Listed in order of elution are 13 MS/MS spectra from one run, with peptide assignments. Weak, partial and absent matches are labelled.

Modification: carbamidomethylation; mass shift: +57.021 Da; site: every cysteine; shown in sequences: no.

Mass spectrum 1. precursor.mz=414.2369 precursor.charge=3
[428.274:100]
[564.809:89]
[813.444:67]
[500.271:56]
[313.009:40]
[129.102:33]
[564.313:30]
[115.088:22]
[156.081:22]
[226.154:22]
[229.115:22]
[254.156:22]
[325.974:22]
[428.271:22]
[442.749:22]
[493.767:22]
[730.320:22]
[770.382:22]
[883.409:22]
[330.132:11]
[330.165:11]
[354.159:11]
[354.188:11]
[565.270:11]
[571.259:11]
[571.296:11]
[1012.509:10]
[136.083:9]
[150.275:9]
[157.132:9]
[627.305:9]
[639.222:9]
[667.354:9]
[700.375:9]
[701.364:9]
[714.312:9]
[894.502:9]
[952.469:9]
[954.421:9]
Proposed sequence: IKDIVEDPRR
Confidence: 90%
Other possibilities: none
Peak identities: 428.274 = y3 | 442.749 = y7(2+) | 500.271 = y8(2+) | 564.313 = y9(2+) | 813.444 = b7

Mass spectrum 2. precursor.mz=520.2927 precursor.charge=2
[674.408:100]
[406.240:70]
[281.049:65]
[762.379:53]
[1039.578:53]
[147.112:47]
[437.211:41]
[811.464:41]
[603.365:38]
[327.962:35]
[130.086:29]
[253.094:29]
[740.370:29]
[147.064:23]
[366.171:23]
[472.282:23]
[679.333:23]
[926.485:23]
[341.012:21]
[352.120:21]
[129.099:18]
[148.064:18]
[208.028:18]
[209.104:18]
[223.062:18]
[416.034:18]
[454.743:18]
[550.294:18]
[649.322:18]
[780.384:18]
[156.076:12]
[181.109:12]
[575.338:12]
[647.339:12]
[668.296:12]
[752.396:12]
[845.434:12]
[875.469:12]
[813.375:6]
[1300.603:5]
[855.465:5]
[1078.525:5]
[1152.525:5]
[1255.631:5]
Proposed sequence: IDHALETIK
Confidence: 99%
Other possibilities: none
Peak identities: 130.086 = y1-NH3 | 147.112 = y1 | 366.171 = b3 | 406.240 = y7(2+) | 437.211 = b4 | 454.743 = y8-H2O(2+) | 550.294 = b5 | 603.365 = y5 | 674.408 = y6 | 679.333 = b6 | 762.379 = b7-H2O | 780.384 = b7 | 811.464 = y7 | 875.469 = b8-H2O | 926.485 = y8

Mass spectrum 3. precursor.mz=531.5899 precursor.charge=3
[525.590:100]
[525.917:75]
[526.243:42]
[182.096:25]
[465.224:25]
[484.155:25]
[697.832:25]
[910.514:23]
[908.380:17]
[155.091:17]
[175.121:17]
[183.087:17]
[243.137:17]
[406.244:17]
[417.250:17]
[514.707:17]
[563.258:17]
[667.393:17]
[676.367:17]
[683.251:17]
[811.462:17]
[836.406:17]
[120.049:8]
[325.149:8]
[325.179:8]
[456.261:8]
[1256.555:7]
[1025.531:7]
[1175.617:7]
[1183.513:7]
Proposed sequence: QAHCADVGSHLLER
Confidence: 90%
Other possibilities: none
Peak identities: 175.121 = y1 | 182.096 = b2-H2O | 243.137 = LE internal | 417.250 = y3 | 525.590 = precursor-H2O(3+) | 525.917 = precursor-NH3(3+) | 667.393 = y5 | 683.251 = b6 | 908.380 = b9-H2O | 910.514 = y8 | 1025.531 = y9

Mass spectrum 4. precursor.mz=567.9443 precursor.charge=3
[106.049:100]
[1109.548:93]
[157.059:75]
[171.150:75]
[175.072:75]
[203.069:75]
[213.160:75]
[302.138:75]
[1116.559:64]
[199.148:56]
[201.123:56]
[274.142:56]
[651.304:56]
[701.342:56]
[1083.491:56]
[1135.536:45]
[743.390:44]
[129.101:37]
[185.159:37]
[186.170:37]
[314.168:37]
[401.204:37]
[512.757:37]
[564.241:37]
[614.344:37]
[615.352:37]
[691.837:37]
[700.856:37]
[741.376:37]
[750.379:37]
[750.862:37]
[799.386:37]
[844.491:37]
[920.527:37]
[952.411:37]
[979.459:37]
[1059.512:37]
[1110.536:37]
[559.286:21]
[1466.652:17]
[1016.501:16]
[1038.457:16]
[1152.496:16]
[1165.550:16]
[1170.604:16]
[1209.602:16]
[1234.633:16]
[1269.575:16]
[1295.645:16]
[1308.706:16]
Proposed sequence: SDVVIETHKEEELSS
Confidence: 90%
Other possibilities: none
Peak identities: 106.049 = y1 | 175.072 = a2 | 203.069 = b2 | 274.142 = a3 | 302.138 = b3 | 401.204 = b4 | 564.241 = y5 | 651.304 = y11(2+) | 691.837 = y12-H2O(2+) | 700.856 = y12(2+) | 741.376 = y13-H2O(2+) | 750.379 = y13(2+) | 799.386 = y14-NH3(2+) | 1059.512 = y9

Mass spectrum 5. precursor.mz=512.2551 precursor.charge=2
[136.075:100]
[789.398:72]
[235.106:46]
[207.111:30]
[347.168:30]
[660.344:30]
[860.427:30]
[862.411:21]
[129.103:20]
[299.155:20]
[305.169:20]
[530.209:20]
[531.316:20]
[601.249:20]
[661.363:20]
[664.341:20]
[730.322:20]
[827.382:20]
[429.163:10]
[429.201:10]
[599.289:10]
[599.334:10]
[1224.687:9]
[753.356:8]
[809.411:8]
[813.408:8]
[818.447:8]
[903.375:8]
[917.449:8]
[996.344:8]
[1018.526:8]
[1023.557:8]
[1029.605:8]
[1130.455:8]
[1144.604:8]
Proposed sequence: YAEEAAELK
Confidence: 95%
Other possibilities: none
Peak identities: 129.103 = y1-H2O | 136.075 = immonium Y | 207.111 = a2 | 235.106 = b2 | 531.316 = y5 | 660.344 = y6 | 789.398 = y7 | 860.427 = y8

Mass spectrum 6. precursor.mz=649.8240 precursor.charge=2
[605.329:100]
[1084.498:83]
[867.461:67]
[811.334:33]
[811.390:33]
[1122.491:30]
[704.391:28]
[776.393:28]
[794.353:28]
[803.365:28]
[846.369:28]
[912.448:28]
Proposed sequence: LTGCYVVGSAGSK
Confidence: 90%
Other possibilities: none
Peak identities: 605.329 = y7 | 704.391 = y8 | 867.461 = y9 | 1084.498 = y11

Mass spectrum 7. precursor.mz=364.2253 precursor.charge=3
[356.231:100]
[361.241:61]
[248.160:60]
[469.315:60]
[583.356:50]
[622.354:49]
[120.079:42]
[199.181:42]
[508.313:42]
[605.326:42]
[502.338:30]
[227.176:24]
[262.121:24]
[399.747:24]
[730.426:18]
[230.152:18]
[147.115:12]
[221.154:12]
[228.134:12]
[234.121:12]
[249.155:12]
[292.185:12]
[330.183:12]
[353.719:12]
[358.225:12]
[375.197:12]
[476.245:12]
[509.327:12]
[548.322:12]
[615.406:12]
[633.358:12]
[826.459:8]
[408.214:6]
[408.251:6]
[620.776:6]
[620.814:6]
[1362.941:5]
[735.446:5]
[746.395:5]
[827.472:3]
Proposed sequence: KGVAINFITK
Confidence: 99%
Other possibilities: none
Peak identities: 120.079 = immonium F | 147.115 = y1 | 228.134 = IN internal | 230.152 = y2-H2O | 248.160 = y2 | 262.121 = NF internal | 292.185 = b6(2+) | 356.231 = b4 | 358.225 = precursor-H2O(3+) | 361.241 = y3 | 469.315 = b5 | 508.313 = y4 | 583.356 = b6 | 605.326 = y5-NH3 | 622.354 = y5 | 730.426 = b7 | 735.446 = y6

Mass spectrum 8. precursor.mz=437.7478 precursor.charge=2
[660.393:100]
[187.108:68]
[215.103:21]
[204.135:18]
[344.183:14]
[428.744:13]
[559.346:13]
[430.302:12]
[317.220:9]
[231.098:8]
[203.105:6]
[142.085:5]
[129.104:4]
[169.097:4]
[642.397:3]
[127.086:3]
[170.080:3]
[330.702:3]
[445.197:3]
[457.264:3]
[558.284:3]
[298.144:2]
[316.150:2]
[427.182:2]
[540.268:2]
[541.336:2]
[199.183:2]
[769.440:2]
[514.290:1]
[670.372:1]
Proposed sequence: DVTELIGK
Confidence: 99%
Other possibilities: none
Peak identities: 129.104 = y1-H2O | 187.108 = a2 | 203.105 = TE-CO internal | 204.135 = y2 | 215.103 = b2 | 231.098 = TE internal | 298.144 = b3-H2O | 316.150 = b3 | 317.220 = y3 | 330.702 = y6(2+) | 344.183 = TEL internal | 427.182 = b4-H2O | 428.744 = precursor-H2O(2+) | 430.302 = y4 | 445.197 = b4 | 457.264 = TELI internal | 540.268 = b5-H2O | 541.336 = y5-H2O | 558.284 = b5 | 559.346 = y5 | 660.393 = y6

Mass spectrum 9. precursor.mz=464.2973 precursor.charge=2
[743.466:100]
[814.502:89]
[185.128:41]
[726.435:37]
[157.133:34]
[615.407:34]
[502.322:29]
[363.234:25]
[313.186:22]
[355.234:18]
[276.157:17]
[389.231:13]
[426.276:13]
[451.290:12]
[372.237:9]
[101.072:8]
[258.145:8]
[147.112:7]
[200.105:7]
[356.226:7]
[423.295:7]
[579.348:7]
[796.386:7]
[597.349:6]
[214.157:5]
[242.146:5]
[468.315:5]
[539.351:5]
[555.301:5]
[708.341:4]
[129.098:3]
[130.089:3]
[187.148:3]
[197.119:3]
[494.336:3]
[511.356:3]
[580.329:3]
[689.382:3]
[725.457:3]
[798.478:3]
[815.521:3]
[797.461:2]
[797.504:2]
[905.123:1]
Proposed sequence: LAQLLIEK
Confidence: 50%
Other possibilities: IAQLIIEK 50%
Peak identities, taking the likeliest candidate: 101.072 = immonium Q | 147.112 = y1 | 157.133 = a2 | 185.128 = b2 | 200.105 = AQ internal | 258.145 = y2-H2O | 276.157 = y2 | 313.186 = b3 | 355.234 = QLL internal | 363.234 = y6-H2O(2+) | 372.237 = y6(2+) | 426.276 = b4 | 468.315 = QLLI internal | 502.322 = y4 | 539.351 = b5 | 615.407 = y5 | 725.457 = y6-H2O | 726.435 = y6-NH3 | 743.466 = y6 | 814.502 = y7

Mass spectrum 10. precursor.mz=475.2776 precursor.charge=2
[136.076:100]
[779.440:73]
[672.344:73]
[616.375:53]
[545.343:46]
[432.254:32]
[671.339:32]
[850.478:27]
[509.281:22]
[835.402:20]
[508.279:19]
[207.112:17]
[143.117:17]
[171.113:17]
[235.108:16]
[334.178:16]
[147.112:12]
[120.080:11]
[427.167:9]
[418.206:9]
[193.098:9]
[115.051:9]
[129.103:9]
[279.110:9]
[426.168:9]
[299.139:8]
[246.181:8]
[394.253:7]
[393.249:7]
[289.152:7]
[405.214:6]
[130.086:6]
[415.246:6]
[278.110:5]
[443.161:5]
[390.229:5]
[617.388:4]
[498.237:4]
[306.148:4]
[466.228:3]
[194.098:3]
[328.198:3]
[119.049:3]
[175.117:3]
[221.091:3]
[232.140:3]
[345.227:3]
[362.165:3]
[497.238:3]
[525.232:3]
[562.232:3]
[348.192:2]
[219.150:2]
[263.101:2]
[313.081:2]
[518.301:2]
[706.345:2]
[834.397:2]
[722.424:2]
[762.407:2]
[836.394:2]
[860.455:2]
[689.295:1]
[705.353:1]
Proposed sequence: VAYALSLGR
Confidence: 99%
Other possibilities: none
Peak identities: 136.076 = immonium Y | 143.117 = a2 | 171.113 = b2 | 175.117 = y1 | 207.112 = AY-CO internal | 232.140 = y2 | 235.108 = AY internal | 328.198 = y3-NH3 | 334.178 = b3 | 345.227 = y3 | 348.192 = YAL internal | 390.229 = y7(2+) | 405.214 = b4 | 432.254 = y4 | 518.301 = b5 | 545.343 = y5 | 616.375 = y6 | 762.407 = y7-NH3 | 779.440 = y7 | 850.478 = y8

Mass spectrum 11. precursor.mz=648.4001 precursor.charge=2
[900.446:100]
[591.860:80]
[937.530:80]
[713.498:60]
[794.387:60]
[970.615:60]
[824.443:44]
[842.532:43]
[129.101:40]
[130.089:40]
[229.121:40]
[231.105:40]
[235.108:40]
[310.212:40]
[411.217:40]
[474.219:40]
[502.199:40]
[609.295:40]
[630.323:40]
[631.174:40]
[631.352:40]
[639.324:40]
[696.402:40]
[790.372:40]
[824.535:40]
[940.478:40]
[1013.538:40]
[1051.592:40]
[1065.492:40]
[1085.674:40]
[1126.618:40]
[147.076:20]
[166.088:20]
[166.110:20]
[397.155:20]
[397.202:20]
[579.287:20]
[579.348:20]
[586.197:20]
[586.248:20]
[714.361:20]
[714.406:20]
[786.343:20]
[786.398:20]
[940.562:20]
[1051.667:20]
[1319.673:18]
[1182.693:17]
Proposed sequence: IPDKEILQIVK
Confidence: 99%
Other possibilities: none
Peak identities: 129.101 = y1-H2O | 130.089 = y1-NH3 | 591.860 = y10(2+) | 696.402 = b6 | 713.498 = y6 | 824.535 = y7-H2O | 842.532 = y7 | 937.530 = b8 | 970.615 = y8 | 1085.674 = y9 | 1182.693 = y10

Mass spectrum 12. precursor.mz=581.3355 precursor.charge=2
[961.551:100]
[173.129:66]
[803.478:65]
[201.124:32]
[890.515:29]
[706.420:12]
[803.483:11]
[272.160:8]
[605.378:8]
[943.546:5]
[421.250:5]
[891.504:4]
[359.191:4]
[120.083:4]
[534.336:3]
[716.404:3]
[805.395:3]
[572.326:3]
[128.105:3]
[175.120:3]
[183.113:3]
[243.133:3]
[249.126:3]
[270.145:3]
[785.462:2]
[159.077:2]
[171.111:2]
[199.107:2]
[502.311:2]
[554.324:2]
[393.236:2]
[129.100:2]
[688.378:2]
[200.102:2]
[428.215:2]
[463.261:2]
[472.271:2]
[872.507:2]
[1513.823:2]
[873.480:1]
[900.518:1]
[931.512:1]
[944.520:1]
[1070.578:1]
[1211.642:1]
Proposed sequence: TVASPTAIFVR
Confidence: 99%
Other possibilities: none
Peak identities: 120.083 = immonium F | 159.077 = AS internal | 171.111 = VA internal | 173.129 = a2 | 175.120 = y1 | 183.113 = b2-H2O | 199.107 = PT internal | 201.124 = b2 | 270.145 = PTA internal | 272.160 = b3 | 359.191 = b4 | 393.236 = y7-H2O(2+) | 421.250 = y3 | 472.271 = y9-H2O(2+) | 534.336 = y4 | 572.326 = precursor-H2O(2+) | 605.378 = y5 | 706.420 = y6 | 785.462 = y7-H2O | 803.478 = y7 | 872.507 = y8-H2O | 873.480 = y8-NH3 | 890.515 = y8 | 943.546 = y9-H2O | 944.520 = y9-NH3 | 961.551 = y9

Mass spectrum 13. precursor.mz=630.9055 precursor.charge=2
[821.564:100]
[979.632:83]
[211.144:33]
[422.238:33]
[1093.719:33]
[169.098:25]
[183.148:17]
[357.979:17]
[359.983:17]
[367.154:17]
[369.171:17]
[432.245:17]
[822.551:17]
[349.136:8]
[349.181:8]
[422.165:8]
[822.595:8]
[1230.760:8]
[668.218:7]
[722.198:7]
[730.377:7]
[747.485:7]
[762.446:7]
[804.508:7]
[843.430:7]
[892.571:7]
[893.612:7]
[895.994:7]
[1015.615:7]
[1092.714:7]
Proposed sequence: APISAPLPLLLR
Confidence: 90%
Other possibilities: none
Peak identities: 169.098 = b2 | 183.148 = PI-CO internal | 211.144 = PI internal | 422.238 = b5-H2O | 821.564 = y7 | 979.632 = y9 | 1092.714 = y10

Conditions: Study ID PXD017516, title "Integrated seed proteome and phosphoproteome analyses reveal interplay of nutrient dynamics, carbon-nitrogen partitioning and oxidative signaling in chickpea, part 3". Source species: Cicer arietinum. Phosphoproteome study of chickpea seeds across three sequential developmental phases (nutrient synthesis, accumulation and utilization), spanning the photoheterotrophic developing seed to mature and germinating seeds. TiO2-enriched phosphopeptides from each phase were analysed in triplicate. Digestion enzyme: trypsin. Source instrument: TripleTOF 6600.